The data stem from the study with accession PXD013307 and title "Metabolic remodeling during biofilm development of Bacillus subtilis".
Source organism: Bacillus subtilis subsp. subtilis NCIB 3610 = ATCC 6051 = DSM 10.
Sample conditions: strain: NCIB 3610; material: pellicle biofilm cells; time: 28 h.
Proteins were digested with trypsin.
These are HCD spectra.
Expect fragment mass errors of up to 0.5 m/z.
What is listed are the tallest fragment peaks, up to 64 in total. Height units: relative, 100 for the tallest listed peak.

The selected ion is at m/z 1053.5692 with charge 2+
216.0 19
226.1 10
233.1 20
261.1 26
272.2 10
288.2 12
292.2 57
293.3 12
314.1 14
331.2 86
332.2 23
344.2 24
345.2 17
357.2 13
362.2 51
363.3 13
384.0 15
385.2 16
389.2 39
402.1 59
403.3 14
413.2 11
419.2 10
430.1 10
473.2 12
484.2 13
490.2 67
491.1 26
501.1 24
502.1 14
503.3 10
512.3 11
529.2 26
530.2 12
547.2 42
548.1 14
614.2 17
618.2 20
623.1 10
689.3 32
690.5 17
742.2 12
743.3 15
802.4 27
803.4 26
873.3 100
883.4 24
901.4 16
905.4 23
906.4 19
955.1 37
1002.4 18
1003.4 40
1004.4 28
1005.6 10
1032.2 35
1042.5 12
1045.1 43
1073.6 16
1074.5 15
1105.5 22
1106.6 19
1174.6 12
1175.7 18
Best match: TPYKGPVEETVYQLVGGLR - firm, 99%
Elemental formula: C96H152N24O29
Monoisotopic mass: 2105.1157 Da
Explained intensity: 43%
Backbone bonds with an ion: 11 of 18
Measured neutral mass: 2105.124 Da
Ions assigned: 288.2 -> y(2), 344.2 -> b(3)-H2O, 345.2 -> y(3), 362.2 -> b(3), 363.3 -> b(3) isotope, 385.2 -> y(4)-NH3, 402.1 -> y(4), 403.3 -> y(4) isotope, 473.2 -> b(4)-NH3, 484.2 -> y(5)-NH3, 490.2 -> b(4), 491.1 -> b(4) isotope, 501.1 -> y(5) or b(9)++, 529.2 -> b(5)-H2O, 547.2 -> b(5), 548.1 -> b(5) isotope, 614.2 -> y(6), 743.3 -> b(7), 873.3 -> y(16)++, 905.4 -> y(8), 1003.4 -> y(18)++, 1105.5 -> y(10), 1106.6 -> y(10) isotope